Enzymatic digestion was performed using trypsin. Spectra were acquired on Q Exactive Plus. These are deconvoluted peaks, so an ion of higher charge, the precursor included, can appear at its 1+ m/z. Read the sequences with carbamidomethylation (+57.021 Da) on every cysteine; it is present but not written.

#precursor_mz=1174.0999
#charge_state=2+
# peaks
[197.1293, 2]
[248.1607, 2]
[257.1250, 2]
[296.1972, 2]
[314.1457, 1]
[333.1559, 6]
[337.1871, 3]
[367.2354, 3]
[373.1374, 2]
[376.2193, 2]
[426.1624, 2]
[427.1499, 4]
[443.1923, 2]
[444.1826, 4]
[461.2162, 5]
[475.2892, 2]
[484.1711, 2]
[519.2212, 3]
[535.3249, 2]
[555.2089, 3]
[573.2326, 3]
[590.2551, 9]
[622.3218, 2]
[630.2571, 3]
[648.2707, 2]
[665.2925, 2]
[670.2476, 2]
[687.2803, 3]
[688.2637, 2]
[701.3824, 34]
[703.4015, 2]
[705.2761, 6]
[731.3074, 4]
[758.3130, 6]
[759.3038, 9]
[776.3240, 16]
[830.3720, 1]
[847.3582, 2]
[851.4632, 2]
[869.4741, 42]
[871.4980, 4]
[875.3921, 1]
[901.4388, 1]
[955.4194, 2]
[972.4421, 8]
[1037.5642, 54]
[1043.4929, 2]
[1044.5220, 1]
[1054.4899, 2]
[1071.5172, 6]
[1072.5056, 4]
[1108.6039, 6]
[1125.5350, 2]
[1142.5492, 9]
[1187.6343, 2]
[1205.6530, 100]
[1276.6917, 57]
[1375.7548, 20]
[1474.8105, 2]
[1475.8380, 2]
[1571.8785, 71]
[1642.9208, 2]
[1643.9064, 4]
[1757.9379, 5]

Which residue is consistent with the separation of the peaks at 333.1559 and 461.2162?
The two peaks differ by 128.0603; this matches glutamine (Q), residue mass 128.0586.

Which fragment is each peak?
y2 at 248.1607, y3 at 376.2193, y4 at 475.2892, y6 at 701.3824, y8 at 869.4741, y10 at 1037.5642, y11 at 1108.6039, y12 at 1205.6530, y13 at 1276.6917, y14 at 1375.7548, y16 at 1571.8785, y17 at 1642.9208, y18 at 1757.9379, b3 at 333.1559, b4 at 461.2162, b5 at 590.2551, b6 at 705.2761, b7 at 776.3240, b9 at 972.4421, b10 at 1071.5172, b11 at 1142.5492, y8-18 at 851.4632, y12-18 at 1187.6343, b4-17 at 444.1826, b5-17 at 573.2326, b6-18 at 687.2803, b6-17 at 688.2637, b7-18 at 758.3130, b7-17 at 759.3038, b9-17 at 955.4194, b10-17 at 1054.4899, int. PV at 197.1293, int. QQ at 257.1250, int. PVV at 296.1972, int. GQQ at 314.1457, int. APAP at 337.1871, int. APVV at 367.2354, int. QED at 373.1374, int. GQQE at 443.1923, int. PVVAPA at 535.3249, int. PAPEVQ at 622.3218

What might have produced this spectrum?
FGQQEDAPVVAPAPAPAPEVQTK (confident, 99%)

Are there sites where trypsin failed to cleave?
Missed sites: 0.

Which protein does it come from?
Outer membrane protein A (ompA_1, A0ABD0BK55), residues 195 to 217; number of other genes with the same peptide: 1.

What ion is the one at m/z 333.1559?
The annotation at m/z 333.1559 is b3, which stands for the first 3 residues (FGQ), charge 1+.